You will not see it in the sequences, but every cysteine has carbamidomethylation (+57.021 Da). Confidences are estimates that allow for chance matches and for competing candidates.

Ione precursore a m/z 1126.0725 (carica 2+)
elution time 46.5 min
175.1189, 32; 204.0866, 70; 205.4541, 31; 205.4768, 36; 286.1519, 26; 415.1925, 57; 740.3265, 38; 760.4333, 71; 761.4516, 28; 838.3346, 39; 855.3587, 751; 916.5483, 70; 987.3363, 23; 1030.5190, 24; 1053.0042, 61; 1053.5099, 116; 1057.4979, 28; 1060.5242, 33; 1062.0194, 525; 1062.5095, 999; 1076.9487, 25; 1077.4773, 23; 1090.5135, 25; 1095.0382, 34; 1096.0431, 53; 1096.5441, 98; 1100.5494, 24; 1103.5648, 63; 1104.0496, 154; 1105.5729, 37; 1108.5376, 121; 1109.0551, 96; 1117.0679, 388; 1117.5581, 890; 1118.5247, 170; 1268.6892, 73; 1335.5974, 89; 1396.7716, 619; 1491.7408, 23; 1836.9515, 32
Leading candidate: REESTHDHTIERPAFGIQK, probability 0.90
PTMs: none; Elemental formula: C96H151N31O32; Calculated monoisotopic mass: 2250.1141 Da; Precursor mass error: +7.2 ppm; Protein: RNA-binding protein 6 (RBM6, P78332); Position in protein: 313-331; Organism: Homo sapiens; Order not shown by the fragments: R1-E2, S4-H6, H8-E11, P13-Q18
Assignments: b2+ = 286.1519; b3+ = 415.1925; b6+ = 740.3265; y7+ = 760.4333; b7-NH3+ = 838.3346; b7+ = 855.3587; y8+ = 916.5483; b18++ = 1053.0042; b18++ isotope = 1053.5099; parent-H2O++ = 1117.0679; parent-NH3++ = 1117.5581; b11+ = 1335.5974; y12+ = 1396.7716; y16+ = 1836.9515

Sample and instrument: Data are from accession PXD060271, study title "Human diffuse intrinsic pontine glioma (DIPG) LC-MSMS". Taxonomy: Homo sapiens. Digestion enzyme: trypsin. These are HCD spectra acquired on Q Exactive HF.